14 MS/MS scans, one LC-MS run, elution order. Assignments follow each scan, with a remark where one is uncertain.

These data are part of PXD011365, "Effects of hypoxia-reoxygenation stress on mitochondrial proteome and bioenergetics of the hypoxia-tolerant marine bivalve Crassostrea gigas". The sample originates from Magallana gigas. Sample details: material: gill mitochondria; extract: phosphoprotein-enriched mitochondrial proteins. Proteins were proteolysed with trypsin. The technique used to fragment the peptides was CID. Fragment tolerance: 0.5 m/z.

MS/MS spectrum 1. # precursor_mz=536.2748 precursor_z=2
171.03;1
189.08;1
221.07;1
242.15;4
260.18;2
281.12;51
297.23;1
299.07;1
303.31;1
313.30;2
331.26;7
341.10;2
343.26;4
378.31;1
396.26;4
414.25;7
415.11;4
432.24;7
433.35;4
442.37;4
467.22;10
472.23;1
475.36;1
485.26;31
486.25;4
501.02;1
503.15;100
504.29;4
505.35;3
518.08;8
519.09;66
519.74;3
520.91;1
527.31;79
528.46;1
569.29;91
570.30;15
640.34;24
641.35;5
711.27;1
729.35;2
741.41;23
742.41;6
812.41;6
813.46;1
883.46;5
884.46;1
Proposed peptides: {"TSAATAPEPAR": "very strong, 99%"}
Precursor mass error: -0.6 ppm; Termini: one end was not made by the enzyme
Peak identities:
242.15  b3-H2O+
260.18  b3+
331.26  b4+
343.26  y3+
414.25  b5-H2O+
432.24  b5+
442.37  y9++
472.23  y4+
485.26  b6-H2O+
486.25  b6-H2O+ iso1
503.15  b6+
504.29  b6+ iso1
527.31  p-H2O++
569.29  y5+
570.30  y5+ iso1
640.34  y6+
641.35  y6+ iso1
729.35  b8+
741.41  y7+
742.41  y7+ iso1
812.41  y8+
813.46  y8+ iso1
883.46  y9+
884.46  y9+ iso1

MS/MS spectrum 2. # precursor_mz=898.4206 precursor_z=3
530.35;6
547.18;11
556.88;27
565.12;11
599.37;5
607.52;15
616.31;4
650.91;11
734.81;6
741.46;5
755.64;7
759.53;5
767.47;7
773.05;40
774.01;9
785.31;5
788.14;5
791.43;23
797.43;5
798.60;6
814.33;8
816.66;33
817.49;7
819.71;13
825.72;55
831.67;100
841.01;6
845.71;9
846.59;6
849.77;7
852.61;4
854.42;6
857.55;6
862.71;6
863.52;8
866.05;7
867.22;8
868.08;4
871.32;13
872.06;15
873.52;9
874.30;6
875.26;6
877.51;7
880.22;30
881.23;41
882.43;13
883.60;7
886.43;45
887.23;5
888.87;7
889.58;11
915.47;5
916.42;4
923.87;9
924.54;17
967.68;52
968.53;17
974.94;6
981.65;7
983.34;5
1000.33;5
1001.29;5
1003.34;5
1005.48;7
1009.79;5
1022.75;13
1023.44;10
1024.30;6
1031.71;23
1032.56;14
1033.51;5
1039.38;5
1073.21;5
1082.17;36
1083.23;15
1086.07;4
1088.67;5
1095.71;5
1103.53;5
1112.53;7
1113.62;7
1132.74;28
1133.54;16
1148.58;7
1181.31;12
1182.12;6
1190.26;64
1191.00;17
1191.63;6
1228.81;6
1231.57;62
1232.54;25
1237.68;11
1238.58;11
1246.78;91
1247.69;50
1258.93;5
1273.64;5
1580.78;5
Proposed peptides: {"TVIDTTQSSQSPFSTPNSSQDSLHK picked at isotope +1": "moderate, 75%", "TVIDTTQSSQSPFSTPN[Deamidated]SSQDSLHK": "very weak, 5%", "TVIDTTQSSQ[Deamidated]SPFSTPNSSQDSLHK": "very weak, 5%"}
Peak identities (first sequence):
530.35  b5+
556.88  y10++
599.37  y5+
607.52  y11++
650.91  y12++
741.46  b7-H2O+
759.53  b7+
773.05  y14++
814.33  y7+
816.66  y15++
831.67  y23+++
880.22  y16++
923.87  y17++
967.68  y18++
1031.71  y19++
1082.17  y20++
1112.53  y10+
1132.74  y21++
1190.26  y22++
1237.68  y23-H2O++
1246.78  y23++
1273.64  b24++
1580.78  b15+

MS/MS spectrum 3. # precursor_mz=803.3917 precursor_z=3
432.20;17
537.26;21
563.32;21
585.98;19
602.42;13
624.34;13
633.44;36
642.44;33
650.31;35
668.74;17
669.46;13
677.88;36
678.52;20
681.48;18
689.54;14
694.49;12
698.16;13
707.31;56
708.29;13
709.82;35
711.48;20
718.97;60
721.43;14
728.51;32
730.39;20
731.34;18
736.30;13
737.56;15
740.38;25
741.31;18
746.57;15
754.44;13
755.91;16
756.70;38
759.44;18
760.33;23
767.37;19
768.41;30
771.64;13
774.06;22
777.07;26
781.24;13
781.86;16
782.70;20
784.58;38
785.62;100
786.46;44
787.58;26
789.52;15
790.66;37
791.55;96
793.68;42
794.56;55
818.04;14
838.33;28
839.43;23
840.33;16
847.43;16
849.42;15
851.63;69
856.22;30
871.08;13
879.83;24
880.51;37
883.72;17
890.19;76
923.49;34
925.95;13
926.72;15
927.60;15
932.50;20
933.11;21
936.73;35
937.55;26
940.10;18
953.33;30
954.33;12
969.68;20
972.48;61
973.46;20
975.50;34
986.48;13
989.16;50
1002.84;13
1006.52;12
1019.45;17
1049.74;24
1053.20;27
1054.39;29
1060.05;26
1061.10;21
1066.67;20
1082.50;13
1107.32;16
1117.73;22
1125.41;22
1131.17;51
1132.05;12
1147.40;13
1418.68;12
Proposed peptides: {"RIPSAVGYQPTLATDMGSMQER": "very strong, 99%"}
Precursor mass error: -3.8 ppm; Termini: one end was not made by the enzyme
Peak identities:
432.20  y3+
563.32  y4+
585.98  b11++
624.34  b6+
642.44  b12++
650.31  y5+
677.88  b13++
681.48  b7+
707.31  y6+
708.29  y6+ iso1
718.97  y13++
728.51  b14++
838.33  y7+
851.63  b16++
923.49  b18++
953.33  y8+
954.33  y8+ iso1
972.48  b9+
973.46  b9+ iso1
989.16  b19++
1053.20  b20++
1054.39  y9+
1117.73  b21++ or y21-H2O++
1125.41  y10+

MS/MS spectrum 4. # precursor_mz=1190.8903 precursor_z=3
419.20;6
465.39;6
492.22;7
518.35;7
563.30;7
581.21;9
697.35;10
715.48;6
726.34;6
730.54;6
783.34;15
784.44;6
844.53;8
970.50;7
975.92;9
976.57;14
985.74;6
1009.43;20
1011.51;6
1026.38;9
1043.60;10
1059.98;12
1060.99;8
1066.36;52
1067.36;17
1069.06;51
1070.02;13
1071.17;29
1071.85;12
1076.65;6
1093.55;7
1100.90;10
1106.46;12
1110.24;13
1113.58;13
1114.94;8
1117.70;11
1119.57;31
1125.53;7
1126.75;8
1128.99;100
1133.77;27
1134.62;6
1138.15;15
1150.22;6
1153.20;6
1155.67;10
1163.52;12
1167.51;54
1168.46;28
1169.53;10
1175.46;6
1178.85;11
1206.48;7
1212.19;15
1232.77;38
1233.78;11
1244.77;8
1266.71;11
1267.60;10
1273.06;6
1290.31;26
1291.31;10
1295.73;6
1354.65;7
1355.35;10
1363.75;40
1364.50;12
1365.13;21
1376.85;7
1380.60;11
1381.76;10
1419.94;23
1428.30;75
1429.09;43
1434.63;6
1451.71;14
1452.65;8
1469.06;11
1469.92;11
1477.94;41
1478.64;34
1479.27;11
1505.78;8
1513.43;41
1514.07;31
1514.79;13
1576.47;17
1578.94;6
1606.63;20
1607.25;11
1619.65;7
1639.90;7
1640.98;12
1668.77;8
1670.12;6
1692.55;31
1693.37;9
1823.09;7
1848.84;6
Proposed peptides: {"SVGDGEAVEFDVVEGEKGNEAANVTGPEGAHVQGSK picked at isotope +1": "very strong, 98%"}
Peak identities:
419.20  y4+
518.35  y5+
697.35  b8-H2O+
715.48  b8+
726.34  y7+
783.34  y8+
784.44  y8+ iso1
975.92  y20++
985.74  y29+++
1009.43  y10+
1059.98  b21++ or y22-H2O++
1066.36  y11+
1067.36  y11+ iso1
1069.06  y22++
1071.17  y32+++
1106.46  b11+
1128.99  y34+++
1133.77  y23++
1167.51  y12+
1168.46  y12+ iso1
1232.77  y25++
1266.71  y13+
1267.60  y13+ iso1
1290.31  y26++
1354.65  y27-H2O++
1363.75  y27++
1380.60  y14+
1381.76  y14+ iso1
1428.30  y28++
1434.63  y15-NH3+
1451.71  y15+
1452.65  y15+ iso1
1477.94  y29++
1513.43  y30++
1576.47  b32++
1606.63  y32++
1619.65  b16+
1668.77  b34++
1692.55  y34++

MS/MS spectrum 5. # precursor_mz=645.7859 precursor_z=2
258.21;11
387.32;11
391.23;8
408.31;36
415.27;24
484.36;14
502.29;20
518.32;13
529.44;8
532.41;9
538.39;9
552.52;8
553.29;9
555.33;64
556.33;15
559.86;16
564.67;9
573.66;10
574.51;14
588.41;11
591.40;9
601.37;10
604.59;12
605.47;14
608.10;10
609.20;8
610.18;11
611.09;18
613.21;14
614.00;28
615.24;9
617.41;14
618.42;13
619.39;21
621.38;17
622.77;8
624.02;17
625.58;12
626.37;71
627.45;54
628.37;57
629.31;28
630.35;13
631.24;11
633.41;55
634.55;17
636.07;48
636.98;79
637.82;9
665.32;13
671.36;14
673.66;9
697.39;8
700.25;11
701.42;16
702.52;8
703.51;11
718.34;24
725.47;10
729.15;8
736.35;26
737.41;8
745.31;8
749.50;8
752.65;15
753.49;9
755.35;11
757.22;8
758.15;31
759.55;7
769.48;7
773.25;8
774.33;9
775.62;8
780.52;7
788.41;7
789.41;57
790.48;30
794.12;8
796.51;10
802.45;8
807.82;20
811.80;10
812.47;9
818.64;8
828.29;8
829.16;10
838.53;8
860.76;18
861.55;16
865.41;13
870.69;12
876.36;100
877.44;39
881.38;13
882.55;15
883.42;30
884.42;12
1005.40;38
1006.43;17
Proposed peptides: {"N[Deamidated]GLESYAFNM[Oxidation]K": "very strong, 99%"}
Precursor mass error: -2.0 ppm
Peak identities:
258.21  a3+
391.23  y3-NH3+
408.31  y3+
415.27  b4+
502.29  b5+
555.33  y4+
556.33  y4+ iso1
626.37  y5+
636.98  p-H2O++
665.32  b6+
718.34  b7-H2O+
736.35  b7+
737.41  b7+ iso1
789.41  y6+
790.48  y6+ iso1
865.41  b8-H2O+
876.36  y7+
877.44  y7+ iso1
883.42  b8+
884.42  b8+ iso1
1005.40  y8+
1006.43  y8+ iso1

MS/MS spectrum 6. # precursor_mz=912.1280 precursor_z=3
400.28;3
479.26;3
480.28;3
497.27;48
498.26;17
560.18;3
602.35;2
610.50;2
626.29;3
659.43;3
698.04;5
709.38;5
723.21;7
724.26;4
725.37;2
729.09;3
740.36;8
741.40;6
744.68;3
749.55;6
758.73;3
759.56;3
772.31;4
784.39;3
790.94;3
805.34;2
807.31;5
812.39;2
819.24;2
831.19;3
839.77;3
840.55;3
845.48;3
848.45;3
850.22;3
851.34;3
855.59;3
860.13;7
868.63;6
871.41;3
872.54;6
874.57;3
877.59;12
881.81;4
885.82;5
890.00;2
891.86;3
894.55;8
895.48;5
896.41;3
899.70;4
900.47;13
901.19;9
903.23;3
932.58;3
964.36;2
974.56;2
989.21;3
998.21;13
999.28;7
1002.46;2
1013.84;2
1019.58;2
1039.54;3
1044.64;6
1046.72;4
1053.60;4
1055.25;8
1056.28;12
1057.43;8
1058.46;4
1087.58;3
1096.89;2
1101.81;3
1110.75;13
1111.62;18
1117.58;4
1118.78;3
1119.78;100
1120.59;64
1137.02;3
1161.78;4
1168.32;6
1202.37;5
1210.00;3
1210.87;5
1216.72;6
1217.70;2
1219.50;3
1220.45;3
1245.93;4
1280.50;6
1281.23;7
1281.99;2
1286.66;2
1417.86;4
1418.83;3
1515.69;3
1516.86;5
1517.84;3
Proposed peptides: unidentified

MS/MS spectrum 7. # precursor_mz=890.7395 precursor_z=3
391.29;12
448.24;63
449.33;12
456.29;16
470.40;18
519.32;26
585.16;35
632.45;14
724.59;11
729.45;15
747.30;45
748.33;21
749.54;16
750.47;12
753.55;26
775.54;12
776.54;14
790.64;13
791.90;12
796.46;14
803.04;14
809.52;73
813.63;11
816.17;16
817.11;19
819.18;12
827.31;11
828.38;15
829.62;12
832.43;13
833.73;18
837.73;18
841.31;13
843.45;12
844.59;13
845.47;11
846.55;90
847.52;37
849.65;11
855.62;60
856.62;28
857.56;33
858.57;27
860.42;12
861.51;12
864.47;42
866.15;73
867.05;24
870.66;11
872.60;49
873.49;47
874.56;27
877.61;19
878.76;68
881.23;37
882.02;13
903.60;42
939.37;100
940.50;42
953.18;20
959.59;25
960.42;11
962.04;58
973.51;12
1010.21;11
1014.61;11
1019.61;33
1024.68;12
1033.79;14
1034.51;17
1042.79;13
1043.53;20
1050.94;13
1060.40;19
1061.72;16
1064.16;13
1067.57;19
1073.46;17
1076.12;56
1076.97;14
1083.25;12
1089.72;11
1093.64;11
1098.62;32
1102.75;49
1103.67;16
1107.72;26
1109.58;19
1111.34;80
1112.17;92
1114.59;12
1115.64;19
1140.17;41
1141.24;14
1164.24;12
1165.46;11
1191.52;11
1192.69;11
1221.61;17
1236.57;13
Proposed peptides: {"VENIEGSQDTC[Carbamidomethyl]SGTMTLVDLAGSER picked at isotope +1": "very strong, 99%"}
Peak identities:
391.29  y3+
448.24  y4+
449.33  y4+ iso1
456.29  b4+
519.32  y5+
585.16  b5+
632.45  y6+
729.45  b7+ or y7-H2O+
747.30  y7+
748.33  y7+ iso1
846.55  y8+
847.52  y8+ iso1
849.65  y16++
857.56  b8+
903.60  b17-H2O++
959.59  y9+
960.42  y9+ iso1
962.04  b18++
1014.61  y19++
1019.61  b19++
1060.40  y10+
1073.46  b10+
1076.12  b20++
1102.75  b21-H2O++
1107.72  y21++
1111.34  b21++
1140.17  b22++
1164.24  y22++
1191.52  y11+

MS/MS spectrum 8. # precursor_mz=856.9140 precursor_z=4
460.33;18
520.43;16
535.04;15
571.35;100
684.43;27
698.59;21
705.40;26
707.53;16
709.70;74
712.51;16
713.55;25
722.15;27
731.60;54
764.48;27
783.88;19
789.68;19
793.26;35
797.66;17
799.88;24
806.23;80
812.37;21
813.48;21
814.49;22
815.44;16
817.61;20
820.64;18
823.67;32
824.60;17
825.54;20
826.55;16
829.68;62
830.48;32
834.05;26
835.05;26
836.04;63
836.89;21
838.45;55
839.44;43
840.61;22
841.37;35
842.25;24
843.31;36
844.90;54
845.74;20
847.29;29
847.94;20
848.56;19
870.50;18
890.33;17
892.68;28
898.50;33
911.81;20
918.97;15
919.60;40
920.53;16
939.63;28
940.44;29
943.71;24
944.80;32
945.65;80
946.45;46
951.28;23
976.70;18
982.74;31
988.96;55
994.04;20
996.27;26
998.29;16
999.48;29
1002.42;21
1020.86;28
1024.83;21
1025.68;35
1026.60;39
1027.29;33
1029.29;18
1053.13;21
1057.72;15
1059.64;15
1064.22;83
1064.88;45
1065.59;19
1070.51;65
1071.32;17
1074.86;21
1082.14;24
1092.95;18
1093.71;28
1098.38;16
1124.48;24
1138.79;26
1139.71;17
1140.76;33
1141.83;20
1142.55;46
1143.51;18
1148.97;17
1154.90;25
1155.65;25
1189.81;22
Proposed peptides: {"KEAESC[Carbamidomethyl]DC[Carbamidomethyl]IQGFQLTHSLGGGTGAGMGTLLISK picked at isotope +1": "very strong, 98%"}
Peak identities:
460.33  y4+
705.40  b6+
713.55  b12++ or y7-H2O+
731.60  y7+
793.26  b22+++
834.05  b14++
836.04  b24+++
898.50  b26+++
919.60  y9+
920.53  y9+ iso1
988.96  b29+++
1053.13  b18++
1138.79  b21++

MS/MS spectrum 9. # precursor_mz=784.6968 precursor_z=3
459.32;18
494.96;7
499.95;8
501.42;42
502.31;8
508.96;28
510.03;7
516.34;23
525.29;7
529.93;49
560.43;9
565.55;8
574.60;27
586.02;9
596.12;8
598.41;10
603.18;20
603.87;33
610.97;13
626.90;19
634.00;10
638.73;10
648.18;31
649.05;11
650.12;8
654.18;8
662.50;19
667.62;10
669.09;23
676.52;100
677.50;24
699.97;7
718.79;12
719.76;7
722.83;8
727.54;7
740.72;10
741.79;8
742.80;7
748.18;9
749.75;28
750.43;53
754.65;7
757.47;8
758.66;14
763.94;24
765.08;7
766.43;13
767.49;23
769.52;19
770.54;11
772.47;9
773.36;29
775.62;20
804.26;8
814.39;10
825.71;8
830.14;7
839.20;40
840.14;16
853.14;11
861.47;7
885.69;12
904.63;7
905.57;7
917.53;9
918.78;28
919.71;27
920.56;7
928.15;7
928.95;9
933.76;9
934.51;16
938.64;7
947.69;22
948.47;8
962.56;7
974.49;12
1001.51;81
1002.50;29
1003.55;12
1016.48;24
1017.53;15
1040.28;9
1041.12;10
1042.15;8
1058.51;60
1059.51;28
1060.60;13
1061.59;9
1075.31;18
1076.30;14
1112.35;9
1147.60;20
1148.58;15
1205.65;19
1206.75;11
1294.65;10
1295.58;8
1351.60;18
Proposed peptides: unidentified

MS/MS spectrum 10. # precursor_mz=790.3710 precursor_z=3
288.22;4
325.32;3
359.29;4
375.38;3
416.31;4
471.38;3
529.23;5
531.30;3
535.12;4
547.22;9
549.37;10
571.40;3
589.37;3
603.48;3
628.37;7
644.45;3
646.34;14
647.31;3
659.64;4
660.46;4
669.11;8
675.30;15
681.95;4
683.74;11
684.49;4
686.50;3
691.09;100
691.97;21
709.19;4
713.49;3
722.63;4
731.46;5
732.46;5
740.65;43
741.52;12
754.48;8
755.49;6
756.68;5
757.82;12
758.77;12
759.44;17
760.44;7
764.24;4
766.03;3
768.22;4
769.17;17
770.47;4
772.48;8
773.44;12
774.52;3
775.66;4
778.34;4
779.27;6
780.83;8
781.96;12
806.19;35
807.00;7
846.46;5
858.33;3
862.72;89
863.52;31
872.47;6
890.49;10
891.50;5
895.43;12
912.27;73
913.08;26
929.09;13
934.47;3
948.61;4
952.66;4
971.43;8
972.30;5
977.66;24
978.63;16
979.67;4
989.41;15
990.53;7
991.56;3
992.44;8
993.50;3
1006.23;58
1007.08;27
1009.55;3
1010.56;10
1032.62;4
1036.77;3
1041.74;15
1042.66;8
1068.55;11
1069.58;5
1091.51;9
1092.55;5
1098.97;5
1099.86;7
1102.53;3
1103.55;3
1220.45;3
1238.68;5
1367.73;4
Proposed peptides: {"N[Deamidated]GDAGMVLMVPSKPMC[Carbamidomethyl]VEAFSK": "very strong, 98%"}
Precursor mass error: -1.0 ppm
Peak identities:
288.22  b3+
359.29  b4+
416.31  b5+
529.23  b6-H2O+
547.22  b6+
646.34  b7+
647.31  b7+ iso1
691.09  y12++
740.65  y13++
759.44  b8+
760.44  b8+ iso1
806.19  y14++
862.72  y15++
872.47  b9-H2O+
890.49  b9+
891.50  b9+ iso1
912.27  y16++
977.66  y17++
989.41  b10+
990.53  b10+ iso1
1006.23  y18++
1041.74  y19++
1068.55  y9+ or b20++

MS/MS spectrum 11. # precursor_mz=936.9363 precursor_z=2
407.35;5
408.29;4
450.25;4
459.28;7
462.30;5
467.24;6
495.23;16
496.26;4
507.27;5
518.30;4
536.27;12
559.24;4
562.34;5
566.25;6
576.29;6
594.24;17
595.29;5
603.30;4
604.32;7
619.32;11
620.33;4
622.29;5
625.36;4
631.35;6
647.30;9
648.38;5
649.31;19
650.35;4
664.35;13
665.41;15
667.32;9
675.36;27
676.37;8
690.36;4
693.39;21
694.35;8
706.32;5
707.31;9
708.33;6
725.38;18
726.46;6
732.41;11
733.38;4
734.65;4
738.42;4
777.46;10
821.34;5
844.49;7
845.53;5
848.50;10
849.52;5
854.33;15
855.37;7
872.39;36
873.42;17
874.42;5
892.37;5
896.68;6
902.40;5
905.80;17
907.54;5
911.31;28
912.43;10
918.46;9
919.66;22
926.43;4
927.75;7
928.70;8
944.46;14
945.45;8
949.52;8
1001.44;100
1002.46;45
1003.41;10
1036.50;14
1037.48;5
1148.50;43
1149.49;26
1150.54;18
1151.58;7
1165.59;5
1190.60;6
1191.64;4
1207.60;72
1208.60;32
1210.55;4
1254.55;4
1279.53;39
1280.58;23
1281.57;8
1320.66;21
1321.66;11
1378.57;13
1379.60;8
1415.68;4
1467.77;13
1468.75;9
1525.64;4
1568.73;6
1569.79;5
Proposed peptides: {"SPYFVMFGPDIC[Carbamidomethyl]GPGTK": "very strong, 99%"}
Precursor mass error: -0.3 ppm; Termini: one end was not made by the enzyme
Peak identities:
459.28  y5+
467.24  a4+
495.23  b4+
496.26  b4+ iso1
566.25  a5+
576.29  b5-H2O+
594.24  b5+
595.29  b5+ iso1
619.32  y6+
620.33  y6+ iso1
707.31  b6-H2O+
725.38  b6+
726.46  b6+ iso1
732.41  y7+
733.38  y7+ iso1
854.33  b7-H2O+
872.39  b7+
873.42  b7+ iso1
911.31  b8-H2O+
912.43  b8-H2O+ iso1
926.43  y9-H2O+
944.46  y9+
945.45  y9+ iso1
1001.44  y10+
1002.46  y10+ iso1
1148.50  y11+
1149.49  y11+ iso1
1254.55  b11+
1279.53  y12+
1280.58  y12+ iso1
1378.57  y13+
1379.60  y13+ iso1
1525.64  y14+
1568.73  b14+
1569.79  b14+ iso1

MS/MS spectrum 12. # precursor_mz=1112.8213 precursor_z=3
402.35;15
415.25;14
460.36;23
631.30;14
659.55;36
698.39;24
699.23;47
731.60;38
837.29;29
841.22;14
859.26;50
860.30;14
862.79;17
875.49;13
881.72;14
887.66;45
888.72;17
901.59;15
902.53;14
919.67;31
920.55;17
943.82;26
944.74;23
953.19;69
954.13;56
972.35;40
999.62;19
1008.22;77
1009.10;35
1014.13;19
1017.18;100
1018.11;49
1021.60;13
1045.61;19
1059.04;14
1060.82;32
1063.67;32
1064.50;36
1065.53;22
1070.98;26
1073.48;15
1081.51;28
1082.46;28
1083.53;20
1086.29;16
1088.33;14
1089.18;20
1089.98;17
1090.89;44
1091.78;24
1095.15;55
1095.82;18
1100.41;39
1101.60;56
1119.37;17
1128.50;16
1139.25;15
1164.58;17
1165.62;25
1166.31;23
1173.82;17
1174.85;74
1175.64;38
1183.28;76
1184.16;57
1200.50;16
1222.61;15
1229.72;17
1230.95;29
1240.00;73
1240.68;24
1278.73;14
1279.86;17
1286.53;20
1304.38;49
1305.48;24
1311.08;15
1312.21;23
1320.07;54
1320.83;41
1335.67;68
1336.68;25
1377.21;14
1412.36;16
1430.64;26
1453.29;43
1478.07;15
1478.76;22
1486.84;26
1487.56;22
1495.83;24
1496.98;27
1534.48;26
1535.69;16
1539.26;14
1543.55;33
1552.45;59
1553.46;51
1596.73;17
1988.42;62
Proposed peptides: {"ESESC[Trioxidation]DC[Carbamidomethyl]LQGFQMTHSLGGGTGSGMGTLLISK": "strong, 85%"}
Precursor mass error: +0.2 ppm
Peak identities:
415.25  b4-H2O+
460.36  y4+
699.23  b6+
731.60  y7+
837.29  y18++
841.22  b7-H2O+
859.26  b7+
860.30  b7+ iso1
887.66  y19++
901.59  y9-H2O+ or b15++
919.67  y9+
920.55  y9+ iso1
953.19  y20++
972.35  b8+
1017.18  y21++
1045.61  y11-H2O+
1063.67  y11+
1090.89  y22++
1100.41  b9+
1119.37  y23++
1128.50  b21-H2O++
1164.58  y12+
1166.31  b22++
1183.28  y24++
1200.50  b23-H2O++
1240.00  y25++
1278.73  y14+
1286.53  b11-H2O+
1304.38  b11+
1305.48  b11+ iso1
1320.07  y26++
1335.67  y15+
1336.68  y15+ iso1
1377.21  y27++
1486.84  b29-H2O++
1495.83  b29++
1552.45  b30++

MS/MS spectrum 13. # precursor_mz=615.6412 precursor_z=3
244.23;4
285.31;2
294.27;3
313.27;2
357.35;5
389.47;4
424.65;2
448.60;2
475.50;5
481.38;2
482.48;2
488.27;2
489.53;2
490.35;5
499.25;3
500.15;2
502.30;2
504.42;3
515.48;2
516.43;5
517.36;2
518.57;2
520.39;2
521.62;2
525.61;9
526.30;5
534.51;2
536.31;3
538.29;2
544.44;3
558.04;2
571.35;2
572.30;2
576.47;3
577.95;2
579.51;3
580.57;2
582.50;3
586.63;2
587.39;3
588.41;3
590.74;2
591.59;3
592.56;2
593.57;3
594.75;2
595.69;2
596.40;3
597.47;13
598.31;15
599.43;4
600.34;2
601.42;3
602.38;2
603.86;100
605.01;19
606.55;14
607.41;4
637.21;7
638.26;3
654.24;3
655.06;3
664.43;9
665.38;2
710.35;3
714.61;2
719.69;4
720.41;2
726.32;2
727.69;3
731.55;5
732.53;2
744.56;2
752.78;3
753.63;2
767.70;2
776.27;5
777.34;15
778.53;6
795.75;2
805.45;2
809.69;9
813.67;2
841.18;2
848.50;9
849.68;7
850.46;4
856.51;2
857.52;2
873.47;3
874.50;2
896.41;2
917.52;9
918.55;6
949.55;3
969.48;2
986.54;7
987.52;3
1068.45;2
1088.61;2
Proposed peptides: {"MSATFVGN[Deamidated]STAIQELFK": "very strong, 98%"}
Precursor mass error: -0.4 ppm
Peak identities:
294.27  y2+
525.61  b11-H2O++
536.31  y4+
538.29  b5+
576.47  y10++
637.21  b6+
638.26  b6+ iso1
664.43  y5+
665.38  y5+ iso1
777.34  y6+
848.50  y7+
949.55  y8+
1068.45  b11+

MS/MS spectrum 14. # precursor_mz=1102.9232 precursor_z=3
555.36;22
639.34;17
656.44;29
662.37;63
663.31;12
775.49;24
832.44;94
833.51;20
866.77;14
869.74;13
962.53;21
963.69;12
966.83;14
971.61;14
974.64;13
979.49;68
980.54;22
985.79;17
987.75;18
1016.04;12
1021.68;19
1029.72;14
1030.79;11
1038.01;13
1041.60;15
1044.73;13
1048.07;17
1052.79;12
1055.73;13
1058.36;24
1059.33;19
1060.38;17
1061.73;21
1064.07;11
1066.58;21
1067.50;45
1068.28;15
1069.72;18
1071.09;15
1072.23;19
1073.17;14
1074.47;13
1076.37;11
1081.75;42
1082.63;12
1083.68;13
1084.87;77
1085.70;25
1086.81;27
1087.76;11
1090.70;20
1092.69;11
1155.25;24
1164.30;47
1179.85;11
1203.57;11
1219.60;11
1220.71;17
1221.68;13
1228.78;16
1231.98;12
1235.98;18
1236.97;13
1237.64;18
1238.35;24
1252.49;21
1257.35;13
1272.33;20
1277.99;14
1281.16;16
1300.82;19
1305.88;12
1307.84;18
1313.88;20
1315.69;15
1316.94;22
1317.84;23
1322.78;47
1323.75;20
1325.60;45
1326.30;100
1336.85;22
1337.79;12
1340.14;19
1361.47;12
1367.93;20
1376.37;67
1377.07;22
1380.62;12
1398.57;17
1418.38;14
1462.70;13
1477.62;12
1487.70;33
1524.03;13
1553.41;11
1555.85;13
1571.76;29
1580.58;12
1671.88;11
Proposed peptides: {"NVDLLTPLLSQLTYDGLIDEIFGINNTSVK picked at isotope +1": "strong, 90%"}
Peak identities:
555.36  b5+
639.34  b6-NH3+
656.44  b6+
662.37  y6+
663.31  y6+ iso1
775.49  y7+
832.44  y8+
833.51  y8+ iso1
962.53  b9-NH3+ or y9-NH3+
979.49  y9+
980.54  y9+ iso1
985.79  b18++
1066.58  b10+
1092.69  y10+
1164.30  y21++ or b21++
1220.71  y22++
1237.64  b22++
1307.84  b12+
1322.78  b24++
1325.60  y24++
1336.85  y12+
1337.79  y12+ iso1
1376.37  y25++
1487.70  b27++
1580.58  b29++